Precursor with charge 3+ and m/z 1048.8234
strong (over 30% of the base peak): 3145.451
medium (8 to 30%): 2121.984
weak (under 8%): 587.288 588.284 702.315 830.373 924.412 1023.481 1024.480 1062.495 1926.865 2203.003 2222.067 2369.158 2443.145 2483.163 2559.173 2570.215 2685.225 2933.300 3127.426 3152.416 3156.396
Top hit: IVTM[+15.9949]DSNFVPVNDKYSM[+15.9949]VELQDPNSNR [about even, 60%]
Peak annotations: 587.288: y5; 702.315: y6; 830.373: y7; 2121.984: y18; 924.412: b8; 1023.481: b9; 2443.145: b21

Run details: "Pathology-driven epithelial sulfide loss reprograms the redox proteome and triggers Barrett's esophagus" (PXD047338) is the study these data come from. The material is from Homo sapiens. Conditions of this sample: material: esophageal biopsy. Digestion was done with trypsin. Spectra from timsTOF Pro 2.